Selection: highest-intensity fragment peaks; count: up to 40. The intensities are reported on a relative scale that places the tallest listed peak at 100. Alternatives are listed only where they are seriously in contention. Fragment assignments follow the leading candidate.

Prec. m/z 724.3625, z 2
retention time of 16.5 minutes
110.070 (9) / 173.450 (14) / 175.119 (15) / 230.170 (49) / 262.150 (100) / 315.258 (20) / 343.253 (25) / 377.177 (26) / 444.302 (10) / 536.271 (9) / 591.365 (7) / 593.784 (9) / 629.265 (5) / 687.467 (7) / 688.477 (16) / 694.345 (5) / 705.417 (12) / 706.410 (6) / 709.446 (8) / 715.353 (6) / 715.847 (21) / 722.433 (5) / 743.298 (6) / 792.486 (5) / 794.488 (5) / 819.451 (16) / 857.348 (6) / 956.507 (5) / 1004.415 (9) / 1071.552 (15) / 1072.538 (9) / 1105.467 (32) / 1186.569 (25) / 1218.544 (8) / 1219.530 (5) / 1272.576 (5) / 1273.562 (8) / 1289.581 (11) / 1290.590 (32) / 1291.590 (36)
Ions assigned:
262.150,y(2)
230.170,whole tag
1105.467,y(9)
377.177,y(3)
1186.569,b(8)
343.253,b(1)
715.847,parent-NH3^2+
315.258,a(1)
819.451,b(5)
1071.552,b(7)
175.119,y(1)
705.417,b(4)
444.302,b(2)
1004.415,y(8)
110.070,imm H
593.784,b(8)^2+
536.271,b(7)^2+
591.365,b(3)
857.348,y(7)
743.298,y(6)
715.353,parent-H2O^2+
629.265,y(5)
956.507,b(6)
ID: (tmt)-ITFNNHDDSR - high
Modified residues: a TMT 6/10/11-plex tag on the N-terminus | Formula: C58[13C]4H95N18[15N]O21 | Calculated mass: 1446.7054 Da | Precursor mass error: +3.5 ppm | Backbone bonds with an ion: 9 of 9 | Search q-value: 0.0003 | Protein: Eukaryotic translation initiation factor isoform 4E (EIF(ISO)4E, O04663) | Position in protein: 183-192 | Protein's organism: Arabidopsis thaliana | Neutral mass: 1446.710 Da | Order taken from the database: none

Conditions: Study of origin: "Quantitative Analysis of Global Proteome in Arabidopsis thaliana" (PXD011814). The specimen is from Arabidopsis thaliana. Quantitative proteomics of Arabidopsis thaliana seedlings comparing the gr1 mutant with wild type. Samples were TMT 6-plex labelled, pooled and fractionated by high pH reverse-phase HPLC, so each run is one fraction of the mixed sample. The protein sample was treated with trypsin for digestion. Instrument: Q Exactive; fragmentation: HCD.